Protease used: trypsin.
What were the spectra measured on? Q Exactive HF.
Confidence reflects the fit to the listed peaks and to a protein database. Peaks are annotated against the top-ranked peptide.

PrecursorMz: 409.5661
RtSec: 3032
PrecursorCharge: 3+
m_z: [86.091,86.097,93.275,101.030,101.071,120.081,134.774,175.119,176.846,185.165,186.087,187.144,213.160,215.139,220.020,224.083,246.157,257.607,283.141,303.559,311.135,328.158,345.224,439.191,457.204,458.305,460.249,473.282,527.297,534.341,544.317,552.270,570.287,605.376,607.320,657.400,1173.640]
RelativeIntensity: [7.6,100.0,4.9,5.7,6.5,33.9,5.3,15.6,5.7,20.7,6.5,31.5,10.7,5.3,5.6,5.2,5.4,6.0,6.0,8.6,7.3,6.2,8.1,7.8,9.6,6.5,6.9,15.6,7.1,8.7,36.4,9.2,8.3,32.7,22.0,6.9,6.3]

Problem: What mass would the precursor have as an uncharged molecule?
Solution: Using (m/z − 1.00728) × 3, the mass is 1225.676 Da.

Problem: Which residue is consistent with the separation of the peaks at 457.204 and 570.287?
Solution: The spacing comes out at 113.083. That corresponds to leucine or isoleucine (L/I), residue mass 113.084.

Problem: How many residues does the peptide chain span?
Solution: The peptide has 11 residues.

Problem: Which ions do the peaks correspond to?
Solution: 86.097 is imm(L/I), 544.317 is y5, 175.119 is y1, 473.282 is y4, 457.204 is b4, 552.270 is b5-H2O, 570.287 is b5, 439.191 is b4-H2O, 311.135 is b3-H2O, 527.297 is y5-NH3, 657.400 is y6, 186.087 is int AN, 101.071 is imm(Q), 328.158 is int QAQ, 246.157 is y2

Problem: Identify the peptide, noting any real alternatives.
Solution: {"EQAQLLANLAR": "confident, 99%"}

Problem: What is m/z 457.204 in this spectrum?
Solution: m/z 457.204 = b4; the first 4 residues (EQAQ), charge 1+.